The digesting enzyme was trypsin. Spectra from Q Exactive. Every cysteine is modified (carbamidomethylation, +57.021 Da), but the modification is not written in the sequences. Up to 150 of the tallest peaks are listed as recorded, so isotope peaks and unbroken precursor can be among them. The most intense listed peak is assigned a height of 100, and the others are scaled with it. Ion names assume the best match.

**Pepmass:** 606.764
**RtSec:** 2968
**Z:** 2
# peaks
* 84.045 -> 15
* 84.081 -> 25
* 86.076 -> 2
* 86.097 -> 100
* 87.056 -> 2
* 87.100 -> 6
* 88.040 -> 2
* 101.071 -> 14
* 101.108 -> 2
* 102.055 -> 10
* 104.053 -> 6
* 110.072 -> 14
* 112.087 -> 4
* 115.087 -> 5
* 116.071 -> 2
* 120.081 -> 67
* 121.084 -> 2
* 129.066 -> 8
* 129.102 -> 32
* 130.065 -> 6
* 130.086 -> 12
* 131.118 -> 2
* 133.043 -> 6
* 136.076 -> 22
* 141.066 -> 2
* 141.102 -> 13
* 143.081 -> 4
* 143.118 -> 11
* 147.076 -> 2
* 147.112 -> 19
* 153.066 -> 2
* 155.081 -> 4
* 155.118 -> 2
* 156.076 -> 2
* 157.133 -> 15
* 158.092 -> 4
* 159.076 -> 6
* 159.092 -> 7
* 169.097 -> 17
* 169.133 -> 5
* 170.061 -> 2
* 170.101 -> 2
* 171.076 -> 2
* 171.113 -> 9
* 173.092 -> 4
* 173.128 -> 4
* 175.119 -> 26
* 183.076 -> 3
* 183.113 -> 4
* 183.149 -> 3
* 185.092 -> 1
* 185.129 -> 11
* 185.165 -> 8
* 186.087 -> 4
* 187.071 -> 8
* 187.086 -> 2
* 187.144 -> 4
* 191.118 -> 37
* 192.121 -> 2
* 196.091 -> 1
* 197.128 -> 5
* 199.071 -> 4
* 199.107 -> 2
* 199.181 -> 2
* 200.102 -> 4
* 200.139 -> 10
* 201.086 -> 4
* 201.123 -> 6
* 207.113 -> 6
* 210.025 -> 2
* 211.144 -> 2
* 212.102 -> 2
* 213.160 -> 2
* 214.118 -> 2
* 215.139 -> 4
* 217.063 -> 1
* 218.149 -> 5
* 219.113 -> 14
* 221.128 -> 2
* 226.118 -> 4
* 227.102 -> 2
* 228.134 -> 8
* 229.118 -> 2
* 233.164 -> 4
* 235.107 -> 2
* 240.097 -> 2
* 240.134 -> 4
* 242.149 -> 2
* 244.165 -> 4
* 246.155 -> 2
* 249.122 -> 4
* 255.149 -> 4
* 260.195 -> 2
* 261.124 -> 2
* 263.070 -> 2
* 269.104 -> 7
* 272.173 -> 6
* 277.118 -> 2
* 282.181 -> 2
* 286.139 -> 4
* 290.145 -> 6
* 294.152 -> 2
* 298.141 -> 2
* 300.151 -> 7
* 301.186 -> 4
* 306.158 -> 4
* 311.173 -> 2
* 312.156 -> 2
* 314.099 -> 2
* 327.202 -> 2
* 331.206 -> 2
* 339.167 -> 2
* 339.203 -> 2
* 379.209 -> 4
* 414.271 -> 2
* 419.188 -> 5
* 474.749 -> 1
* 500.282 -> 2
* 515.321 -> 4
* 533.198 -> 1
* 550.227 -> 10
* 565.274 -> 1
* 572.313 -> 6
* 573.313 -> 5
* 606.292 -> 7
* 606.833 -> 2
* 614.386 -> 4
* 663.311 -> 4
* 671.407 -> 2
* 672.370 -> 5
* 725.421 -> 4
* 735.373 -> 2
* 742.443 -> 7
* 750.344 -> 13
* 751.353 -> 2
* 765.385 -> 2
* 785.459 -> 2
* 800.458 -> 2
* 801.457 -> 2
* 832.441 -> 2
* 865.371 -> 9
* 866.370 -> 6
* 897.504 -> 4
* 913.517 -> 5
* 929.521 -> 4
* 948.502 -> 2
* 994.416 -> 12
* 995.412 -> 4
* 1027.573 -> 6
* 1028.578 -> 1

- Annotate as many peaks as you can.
  y1 = 175.12 | y2 = 290.15 | y3 = 419.19 | y4 = 550.23 | y6 = 750.34 | y7 = 865.37 | y8 = 994.42 | b2 = 219.11 | y1-NH3 = 158.09 | y4-NH3 = 533.20 | a2 = 191.12 | immonium E-H2O = 84.05 | immonium L/I = 86.10 | immonium D = 88.04 | immonium E = 102.06 | immonium M = 104.05 | immonium R-NH3 = 112.09 | immonium F = 120.08 | immonium L/I 13C = 87.10 | immonium F 13C = 121.08 | a2 13C = 192.12 | y6 13C = 751.35 | y7 13C = 866.37 | y8 13C = 995.41

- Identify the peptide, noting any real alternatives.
  AFEDSLMEDR
Estimated confidence: secure, 99%